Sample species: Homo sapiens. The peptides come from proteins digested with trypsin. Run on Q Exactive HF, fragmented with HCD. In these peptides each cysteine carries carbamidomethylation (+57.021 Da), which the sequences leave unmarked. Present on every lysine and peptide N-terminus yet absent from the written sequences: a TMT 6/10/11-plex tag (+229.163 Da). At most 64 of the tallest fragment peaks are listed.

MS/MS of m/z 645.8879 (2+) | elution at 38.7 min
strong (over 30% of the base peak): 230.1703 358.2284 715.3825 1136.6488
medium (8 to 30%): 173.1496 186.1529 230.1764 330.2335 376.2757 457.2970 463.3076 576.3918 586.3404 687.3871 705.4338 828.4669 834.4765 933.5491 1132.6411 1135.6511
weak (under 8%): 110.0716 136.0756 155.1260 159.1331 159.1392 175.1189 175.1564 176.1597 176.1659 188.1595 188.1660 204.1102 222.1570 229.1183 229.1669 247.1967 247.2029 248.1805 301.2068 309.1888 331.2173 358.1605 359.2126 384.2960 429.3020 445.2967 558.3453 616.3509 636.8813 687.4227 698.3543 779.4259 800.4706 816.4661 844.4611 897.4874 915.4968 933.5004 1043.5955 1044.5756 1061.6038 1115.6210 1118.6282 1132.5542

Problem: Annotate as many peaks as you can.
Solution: y1 = 376.2757 | y2 = 463.3076 | y3 = 576.3918 | y4 = 705.4338 | y5 = 834.4765 | y6 = 933.5491 | b1 = 358.2284 | b2 = 457.2970 | b3 = 586.3404 | b4 = 715.3825 | b5 = 828.4669 | b6 = 915.4968 | y2-H2O = 445.2967 | y4-H2O = 687.4227 | y5-H2O = 816.4661 | b4-NH3 = 698.3543 | b6-H2O = 897.4874 | a1 = 330.2335 | a2 = 429.3020 | a3 = 558.3453 | a4 = 687.3871 | a5 = 800.4706 | parent-H2O^2+ = 636.8813 | internal VE = 229.1183 | internal VEE = 358.1605 | whole tag = 230.1703

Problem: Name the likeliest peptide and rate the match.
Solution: QVEELSK
Estimated confidence: confident, 99%
Competing matches: none in contention